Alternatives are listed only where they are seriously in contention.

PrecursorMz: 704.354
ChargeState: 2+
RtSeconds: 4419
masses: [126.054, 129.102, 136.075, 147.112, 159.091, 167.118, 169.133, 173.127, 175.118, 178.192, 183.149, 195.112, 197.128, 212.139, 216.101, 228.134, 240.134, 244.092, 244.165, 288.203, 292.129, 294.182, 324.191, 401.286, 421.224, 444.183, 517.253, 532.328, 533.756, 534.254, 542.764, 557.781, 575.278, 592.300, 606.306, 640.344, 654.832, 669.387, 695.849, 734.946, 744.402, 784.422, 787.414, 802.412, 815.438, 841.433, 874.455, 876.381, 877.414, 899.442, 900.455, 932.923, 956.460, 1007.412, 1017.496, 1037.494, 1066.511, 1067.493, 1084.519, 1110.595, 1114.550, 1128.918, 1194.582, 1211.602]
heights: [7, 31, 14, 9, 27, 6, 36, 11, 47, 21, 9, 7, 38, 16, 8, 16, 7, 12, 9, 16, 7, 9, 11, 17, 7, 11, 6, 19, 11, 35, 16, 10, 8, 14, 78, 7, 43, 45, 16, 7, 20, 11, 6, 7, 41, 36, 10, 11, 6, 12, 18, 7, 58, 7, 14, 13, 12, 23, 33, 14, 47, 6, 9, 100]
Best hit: [Glu->pyro-Glu]-EIVQDGDHMIIR - 0.70
Peaks accounted for: 175.118: y(1), 288.203: y(2), 401.286: y(3), 532.328: y(4), 669.387: y(5), 784.422: y(6), 841.433: y(7), 421.224: y(7)^2+, 956.460: y(8), 1084.519: y(9), 542.764: y(9)^2+, 592.300: y(10)^2+, 324.191: b(3), 876.381: b(8), 1007.412: b(9), 1066.511: y(9)-18, 1067.493: y(9)-17, 533.756: y(9)-18^2+, 534.254: y(9)-17^2+, 197.128: a(2), 695.849: p-17^2+

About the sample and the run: Sample: Homo sapiens. Conditions of this sample: material: retinal pigment epithelium, organelle-enriched fraction; clinical group: no AMD (Minnesota Grading System stage 1). For digestion, trypsin was used. Mass spectrometer used: Orbitrap Fusion Lumos.